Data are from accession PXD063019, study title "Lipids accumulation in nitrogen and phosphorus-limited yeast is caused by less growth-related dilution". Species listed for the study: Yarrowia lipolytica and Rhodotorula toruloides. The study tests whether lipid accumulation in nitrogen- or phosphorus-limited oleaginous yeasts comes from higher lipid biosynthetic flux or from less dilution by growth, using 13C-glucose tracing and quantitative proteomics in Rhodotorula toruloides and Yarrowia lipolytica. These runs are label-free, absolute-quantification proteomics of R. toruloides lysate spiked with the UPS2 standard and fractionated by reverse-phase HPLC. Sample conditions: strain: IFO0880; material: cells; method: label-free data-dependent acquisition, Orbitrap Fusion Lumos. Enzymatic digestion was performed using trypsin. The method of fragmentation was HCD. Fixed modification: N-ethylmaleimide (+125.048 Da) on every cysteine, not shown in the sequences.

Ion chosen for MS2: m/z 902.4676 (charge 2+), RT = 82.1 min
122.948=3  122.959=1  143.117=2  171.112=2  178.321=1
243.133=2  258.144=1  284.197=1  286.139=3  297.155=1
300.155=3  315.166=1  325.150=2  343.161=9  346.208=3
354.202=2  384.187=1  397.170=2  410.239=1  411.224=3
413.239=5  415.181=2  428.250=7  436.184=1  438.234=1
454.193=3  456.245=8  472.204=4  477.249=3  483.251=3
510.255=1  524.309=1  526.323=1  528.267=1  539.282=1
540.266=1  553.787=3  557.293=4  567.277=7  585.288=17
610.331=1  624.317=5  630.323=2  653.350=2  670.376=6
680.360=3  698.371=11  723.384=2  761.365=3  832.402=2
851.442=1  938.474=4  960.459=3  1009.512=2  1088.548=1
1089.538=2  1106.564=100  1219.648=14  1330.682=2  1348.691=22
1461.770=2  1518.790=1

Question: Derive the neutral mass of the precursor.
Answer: From (m/z − 1.00728) × 2 we get 1802.921 Da.

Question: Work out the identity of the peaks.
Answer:
  346.208 y3+ +AQK
  477.249 y4+ +M
  624.317 y5+ +F
  723.384 y6+ +V
  851.442 y7+ +Q
  938.474 y8+ +S
  1009.512 y9+ +A
  1106.564 y10+ +P
  553.787 y10++
  1219.648 y11+ +I
  610.331 y11++
  1348.691 y12+ +E
  1461.770 y13+ +I
  1518.790 y14+ +G
  286.139 b3+ +GDL
  343.161 b4+ +G
  456.245 b5+ +I
  585.288 b6+ +E
  698.371 b7+ +I
  1088.548 y10-H2O+
  1089.538 y10-NH3+
  1330.682 y12-H2O+
  325.150 b4-H2O+
  438.234 b5-H2O+
  567.277 b6-H2O+
  680.360 b7-H2O+
  258.144 a3+
  315.166 a4+
  428.250 a5+
  557.293 a6+
  670.376 a7+
  143.117 int LG-CO
  171.112 int LG
  243.133 int IE
  284.197 int LGI
  300.155 int GIE
  384.187 int PASQ
  411.224 int EIPA
  413.239 int LGIE
  630.323 int PASQVF

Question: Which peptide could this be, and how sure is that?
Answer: GDLGIEIPASQVFMAQK
Posterior probability: 0.99
Alternatives: n/a

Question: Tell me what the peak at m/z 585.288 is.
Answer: Identity of m/z 585.288: b6+ - the first 6 residues (GDLGIE), charge 1+.

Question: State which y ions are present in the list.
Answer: y3, y4, y5, y6, y7, y8, y9, y10, y11, y12, y13 and y14.

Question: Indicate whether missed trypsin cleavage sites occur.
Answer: No missed cleavages.

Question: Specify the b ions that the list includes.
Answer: b3, b4, b5, b6 and b7.